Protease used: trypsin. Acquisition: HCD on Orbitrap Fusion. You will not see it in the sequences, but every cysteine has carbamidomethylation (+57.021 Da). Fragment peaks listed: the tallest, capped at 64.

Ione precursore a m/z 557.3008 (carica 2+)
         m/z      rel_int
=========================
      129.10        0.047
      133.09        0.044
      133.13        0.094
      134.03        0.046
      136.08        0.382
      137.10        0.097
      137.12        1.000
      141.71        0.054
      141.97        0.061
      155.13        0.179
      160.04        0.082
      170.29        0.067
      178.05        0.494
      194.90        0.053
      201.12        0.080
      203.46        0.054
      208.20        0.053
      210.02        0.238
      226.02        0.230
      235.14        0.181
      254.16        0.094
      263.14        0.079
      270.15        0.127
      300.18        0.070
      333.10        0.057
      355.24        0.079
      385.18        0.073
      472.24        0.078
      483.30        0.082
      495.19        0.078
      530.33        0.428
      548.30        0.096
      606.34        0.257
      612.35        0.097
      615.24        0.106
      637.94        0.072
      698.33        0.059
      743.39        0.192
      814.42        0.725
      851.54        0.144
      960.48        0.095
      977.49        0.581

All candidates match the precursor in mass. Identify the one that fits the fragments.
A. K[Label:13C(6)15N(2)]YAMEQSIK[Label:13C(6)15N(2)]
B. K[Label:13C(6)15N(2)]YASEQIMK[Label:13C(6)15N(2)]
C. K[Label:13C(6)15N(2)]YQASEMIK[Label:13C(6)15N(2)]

Final answer: A, K[Label:13C(6)15N(2)]YAMEQSIK[Label:13C(6)15N(2)].

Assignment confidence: 99%
Annotation: immonium Y at 136.08, y1-H2O at 137.12, y1 at 155.13, b2 at 300.18, y3 at 355.24, y4 at 483.30, int YAME at 495.19, precursor-H2O(2+) at 548.30, y5 at 612.35, y6 at 743.39, y7 at 814.42, y8 at 977.49